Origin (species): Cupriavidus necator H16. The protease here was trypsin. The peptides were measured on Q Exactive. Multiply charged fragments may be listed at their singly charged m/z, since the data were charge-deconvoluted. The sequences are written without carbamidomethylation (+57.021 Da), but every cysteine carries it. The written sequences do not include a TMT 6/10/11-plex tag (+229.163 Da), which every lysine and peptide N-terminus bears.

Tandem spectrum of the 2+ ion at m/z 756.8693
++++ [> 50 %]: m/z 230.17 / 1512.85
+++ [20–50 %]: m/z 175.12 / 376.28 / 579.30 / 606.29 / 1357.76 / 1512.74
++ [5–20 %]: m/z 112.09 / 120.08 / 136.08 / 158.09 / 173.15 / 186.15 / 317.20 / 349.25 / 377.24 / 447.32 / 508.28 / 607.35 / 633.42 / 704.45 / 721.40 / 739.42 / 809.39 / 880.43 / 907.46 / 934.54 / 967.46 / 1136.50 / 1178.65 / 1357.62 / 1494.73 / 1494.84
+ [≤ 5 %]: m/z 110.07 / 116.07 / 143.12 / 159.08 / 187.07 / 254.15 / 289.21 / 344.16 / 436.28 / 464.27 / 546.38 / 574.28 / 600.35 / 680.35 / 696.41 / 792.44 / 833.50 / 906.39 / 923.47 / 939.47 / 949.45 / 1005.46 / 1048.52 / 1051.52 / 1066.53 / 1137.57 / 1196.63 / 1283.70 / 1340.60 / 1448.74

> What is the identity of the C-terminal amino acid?
Arginine, symbol R.

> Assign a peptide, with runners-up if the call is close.
FMVNADGSTGER, near certain

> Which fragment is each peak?
112.09 immonium R-NH3 | 120.08 immonium F | 158.09 y1-NH3+ | 175.12 y1+ | 230.17 intact tag | 344.16 y3-NH3+ | 349.25 a1+ | 377.24 b1+ | 508.28 b2+ | 606.29 y6+ | 607.35 b3+ | 721.40 b4+ | 792.44 b5+ | 906.39 y9+ | 907.46 b6+ | 1005.46 y10+ | 1051.52 b8+ | 1136.50 y11+ | 1512.74 p+

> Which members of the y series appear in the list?
y1, y6, y9, y10 and y11.

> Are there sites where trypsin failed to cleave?
Zero.

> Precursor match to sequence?
From the calculated m/z, 756.8693, an error of -0.1 ppm follows.